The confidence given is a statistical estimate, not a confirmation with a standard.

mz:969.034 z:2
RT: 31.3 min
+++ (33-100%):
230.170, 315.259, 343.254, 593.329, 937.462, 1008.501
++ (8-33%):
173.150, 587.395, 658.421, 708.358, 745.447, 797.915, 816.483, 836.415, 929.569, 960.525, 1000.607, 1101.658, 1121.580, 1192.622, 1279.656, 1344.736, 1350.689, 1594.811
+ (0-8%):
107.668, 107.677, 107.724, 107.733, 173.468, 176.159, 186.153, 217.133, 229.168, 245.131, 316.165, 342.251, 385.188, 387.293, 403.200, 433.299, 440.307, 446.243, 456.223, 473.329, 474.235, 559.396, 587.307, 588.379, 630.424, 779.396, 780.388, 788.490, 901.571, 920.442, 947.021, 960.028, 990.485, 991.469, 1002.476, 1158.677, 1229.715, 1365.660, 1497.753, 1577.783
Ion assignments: {"217.13": "int(PF-CO)", "230.17": "whole tag", "245.13": "int(PF)", "315.26": "a(1)", "316.17": "int(PFA)", "343.25": "b(1)", "403.20": "int(PFAS)", "440.31": "b(2)", "474.24": "int(PFASA)", "658.42": "b(4)", "708.36": "y(3)", "745.45": "b(5)", "779.40": "y(4)", "788.49": "a(6)", "797.92": "y(13)++", "816.48": "b(6)", "836.42": "y(5)", "901.57": "a(7)", "920.44": "y(6)-NH3", "929.57": "b(7)", "937.46": "y(6)", "960.03": "precursor-H2O++", "960.53": "precursor-NH3++", "990.49": "y(7)-H2O", "991.47": "y(7)-NH3", "1000.61": "b(8)", "1008.50": "y(7)", "1101.66": "b(9)", "1121.58": "y(8)", "1158.68": "b(10)", "1192.62": "y(9)", "1229.72": "b(11)", "1279.66": "y(10)", "1350.69": "y(11)", "1497.75": "y(12)", "1577.78": "y(13)-NH3", "1594.81": "y(13)"}
Leading candidate: [+229.1629]-LPFASALATGAD[+57.0215]C[+57.0215]K[+229.1629]
Conf.: fairly confident
Next best: none
Bonds covered: 11 of 13
Residues the ladder does not order: D12-K14

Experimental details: The sample analysed here came from Chlamydomonas reinhardtii. Experimental condition: material: extracellular vesicles from culture medium. Protein digestion was performed with trypsin. Fragmentation was carried out by HCD, with Orbitrap Fusion as the instrument.